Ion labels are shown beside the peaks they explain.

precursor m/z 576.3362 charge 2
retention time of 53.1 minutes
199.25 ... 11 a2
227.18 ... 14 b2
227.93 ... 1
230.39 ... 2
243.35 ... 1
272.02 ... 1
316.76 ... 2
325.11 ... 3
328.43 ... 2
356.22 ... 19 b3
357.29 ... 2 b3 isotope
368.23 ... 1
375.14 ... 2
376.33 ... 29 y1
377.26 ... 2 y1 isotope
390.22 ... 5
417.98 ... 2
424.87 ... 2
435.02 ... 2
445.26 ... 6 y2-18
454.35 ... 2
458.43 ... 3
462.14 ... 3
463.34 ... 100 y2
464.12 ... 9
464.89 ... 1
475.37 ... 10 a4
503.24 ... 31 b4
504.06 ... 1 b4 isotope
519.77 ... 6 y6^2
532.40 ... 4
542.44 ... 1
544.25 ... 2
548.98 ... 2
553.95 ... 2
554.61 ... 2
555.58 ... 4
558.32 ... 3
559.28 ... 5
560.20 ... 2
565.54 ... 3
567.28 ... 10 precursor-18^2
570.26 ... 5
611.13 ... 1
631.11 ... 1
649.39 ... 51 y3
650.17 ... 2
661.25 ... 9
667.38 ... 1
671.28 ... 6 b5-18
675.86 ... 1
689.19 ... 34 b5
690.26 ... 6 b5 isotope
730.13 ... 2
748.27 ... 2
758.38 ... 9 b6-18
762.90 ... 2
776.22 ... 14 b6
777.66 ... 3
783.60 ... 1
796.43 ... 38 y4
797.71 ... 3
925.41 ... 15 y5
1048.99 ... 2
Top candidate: ILEFWSK[+229.1629]
Chance of being right: 0.99
PTMs: a TMT 6/10/11-plex tag on K7; Elemental formula: C54[13C]4H87N10[15N]O13; Monoisotopic mass: 1150.6589 Da; Share of listed intensity explained: 79%; Bond coverage: 6 of 6; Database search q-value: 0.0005; From protein: Isoleucine--tRNA ligase, cytoplasmic (Iars1, Q8BU30); Protein's organism: Mus musculus; Residues the ladder does not order: none

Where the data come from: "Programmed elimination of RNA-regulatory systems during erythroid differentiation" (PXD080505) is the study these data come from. Organisms in this study: Homo sapiens and Mus musculus. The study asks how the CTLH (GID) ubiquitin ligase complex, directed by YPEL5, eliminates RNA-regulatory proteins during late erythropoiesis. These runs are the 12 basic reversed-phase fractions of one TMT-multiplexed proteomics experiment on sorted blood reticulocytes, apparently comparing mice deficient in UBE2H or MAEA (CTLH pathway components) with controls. Sample conditions: material: sorted blood reticulocytes; method: TMT multiplexed, SPS-MS3 with FAIMS; fraction: BPRP fraction 02. Proteolytic enzyme: trypsin. Fragmentation mode: CID. The fragment scans are low resolution (about ±0.5 m/z).